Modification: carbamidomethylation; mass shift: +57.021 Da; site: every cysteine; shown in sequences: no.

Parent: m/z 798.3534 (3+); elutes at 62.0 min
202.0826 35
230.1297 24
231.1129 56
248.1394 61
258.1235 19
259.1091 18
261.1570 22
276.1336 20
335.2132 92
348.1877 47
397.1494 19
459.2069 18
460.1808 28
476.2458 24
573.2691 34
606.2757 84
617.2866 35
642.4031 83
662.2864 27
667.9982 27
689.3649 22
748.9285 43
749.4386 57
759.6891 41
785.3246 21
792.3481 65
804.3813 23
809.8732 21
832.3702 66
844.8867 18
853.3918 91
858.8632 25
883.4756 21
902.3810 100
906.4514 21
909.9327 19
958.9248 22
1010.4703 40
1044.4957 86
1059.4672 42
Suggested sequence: QFSNISFSRDS[Phospho]PEENVQSNK
Reliability: 85%
Next best: QFSNISFS[Phospho]RDSPEENVQSNK 10%
Bonds covered: 10 of 19; Protein's organism: Homo sapiens; Precursor neutral mass: 2392.038 Da; Residues whose order the peaks leave open: Q1-F2, S3-N4, S8-S11, P12-E14, N15-V16, N19-K20
Labelled peaks (first sequence): 261.1570: y2 +NK; 348.1877: y3 +S; 476.2458: y4 +Q; 689.3649: y6 +NV; 1044.4957: y9 +PEE; 785.3246: y13++; 858.8632: y14++ +F; 902.3810: y15++ +S; 958.9248: y16++ +I; 1059.4672: y18++ +SN; 276.1336: b2 +QF; 809.8732: y14-H3PO4++; 853.3918: y15-H3PO4++; 909.9327: y16-H3PO4++; 1010.4703: y18-H3PO4++; 258.1235: b2-H2O; 259.1091: b2-NH3; 460.1808: b4-NH3; 573.2691: b5-NH3; 248.1394: a2; 792.3481: prec-H2O+++; 202.0826: int(SN)

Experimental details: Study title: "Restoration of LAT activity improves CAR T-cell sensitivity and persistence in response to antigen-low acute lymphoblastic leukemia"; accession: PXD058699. Biological source: Homo sapiens. Conditions of this sample: strain: Jurkat (CD22BBz CAR clone) co-incubated with NALM6; material: cells; time: 15 min co-incubation; extract: phosphopeptides (TiO2 and Fe-NTA enrichment); fraction: high pH fraction 5. Protease: trypsin. The peptide ions were fragmented by HCD; the mass spectrometer was Q Exactive HF-X.